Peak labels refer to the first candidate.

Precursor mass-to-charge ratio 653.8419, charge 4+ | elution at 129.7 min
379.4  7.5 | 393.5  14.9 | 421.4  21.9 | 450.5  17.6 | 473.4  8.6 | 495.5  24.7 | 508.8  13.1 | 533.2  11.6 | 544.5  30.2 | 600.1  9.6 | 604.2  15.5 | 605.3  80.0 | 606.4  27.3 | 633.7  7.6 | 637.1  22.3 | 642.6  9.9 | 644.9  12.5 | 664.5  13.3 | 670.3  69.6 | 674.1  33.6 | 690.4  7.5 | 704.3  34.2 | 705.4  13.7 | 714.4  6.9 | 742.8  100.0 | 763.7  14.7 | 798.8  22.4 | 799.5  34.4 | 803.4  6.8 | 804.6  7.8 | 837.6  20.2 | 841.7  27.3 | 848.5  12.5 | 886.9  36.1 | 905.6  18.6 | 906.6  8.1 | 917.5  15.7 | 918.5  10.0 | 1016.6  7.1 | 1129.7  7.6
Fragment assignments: y7²⁺ = 421.4, y4 = 473.4, y12³⁺ = 495.5, b7²⁺ = 508.8, y13³⁺ = 533.2, y9²⁺ or y5 = 544.5, y15³⁺ = 604.2, b3 = 605.3, b3 isotope = 606.4, b14³⁺ = 637.1, y17³⁺ = 670.3, y11²⁺ = 674.1, y6 = 704.3, y6 isotope = 705.4, y12²⁺ = 742.8, b11²⁺ = 763.7, y13²⁺ = 798.8, b5 = 803.4, y14²⁺ = 848.5, b13²⁺ = 886.9, y15²⁺ = 905.6, b6 = 917.5, b6 isotope = 918.5, b7 = 1016.6, b8 = 1129.7
Call: (tmt)-IFDPTNVLHMQFVHC(cam)AANLR (confidence 0.99)
Modified residues: a TMT 6/10/11-plex tag on the N-terminus and carbamidomethylation on C15 | Monoisotopic mass: 2611.3355 Da | Precursor mass error: +1.2 ppm | Explained intensity: 76% | Bond coverage: 10 of 19 | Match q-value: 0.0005 | Organism: Paratrimastix pyriformis | Precursor neutral mass: 2611.338 Da | Order not shown by the fragments: I1-D3, P4-T5, M10-Q11, F12-V13, C15-A16, A17-R20

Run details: The analysed material came from Paratrimastix pyriformis. Conditions of this sample: material: cells; tmt channels: differential centrifugation subcellular fractions (LOPIT). The enzyme used for digestion was trypsin. Instrument used: Orbitrap Fusion. Fragmentation used: CID. Fragment masses are of low resolution, good to about 0.5 m/z.